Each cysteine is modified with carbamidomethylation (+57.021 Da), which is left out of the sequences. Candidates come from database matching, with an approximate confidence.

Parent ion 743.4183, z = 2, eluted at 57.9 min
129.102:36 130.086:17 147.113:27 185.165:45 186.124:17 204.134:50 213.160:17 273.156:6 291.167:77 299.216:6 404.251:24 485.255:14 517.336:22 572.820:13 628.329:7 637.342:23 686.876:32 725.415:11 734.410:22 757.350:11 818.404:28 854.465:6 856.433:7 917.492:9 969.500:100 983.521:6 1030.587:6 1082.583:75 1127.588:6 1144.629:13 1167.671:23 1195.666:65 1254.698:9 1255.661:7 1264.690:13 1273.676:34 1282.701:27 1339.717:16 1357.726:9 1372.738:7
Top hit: IVENLREDILSGK, probability 0.99
Modified residues: none | Mass error: +1.5 ppm | Explained intensity: 90% | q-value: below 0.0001 | Species: Pisum sativum
Marked peaks: 969.500: b8, 291.167: y3, 1082.583: b9, 1195.666: b10, 204.134: y2, 185.165: a2, 129.102: y1-H2O, 1273.676: y11, 686.876: y12++, 147.113: y1, 1282.701: b11, 404.251: y4, 637.342: y11++, 1167.671: a10, 517.336: y5, 734.410: precursor-H2O++, 130.086: y1-NH3, 186.124: y2-H2O, 213.160: b2, 1339.717: b12, 485.255: b8++, 1264.690: b11-H2O, 1144.629: y10, 572.820: y10++, 1254.698: a11, 1255.661: y11-H2O, 628.329: y11-H2O++, 1372.738: y12, 1030.587: y9, 854.465: b7, 273.156: y3-H2O

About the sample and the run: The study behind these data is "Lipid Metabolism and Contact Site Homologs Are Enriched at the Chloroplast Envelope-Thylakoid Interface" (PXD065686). The sample was prepared from Lathyrus oleraceus. Sample details: material: chloroplast membrane fraction; extract: sucrose gradient membrane fraction, in-gel tryptic digest. The digest was prepared with trypsin. Instrument of acquisition: Orbitrap Eclipse.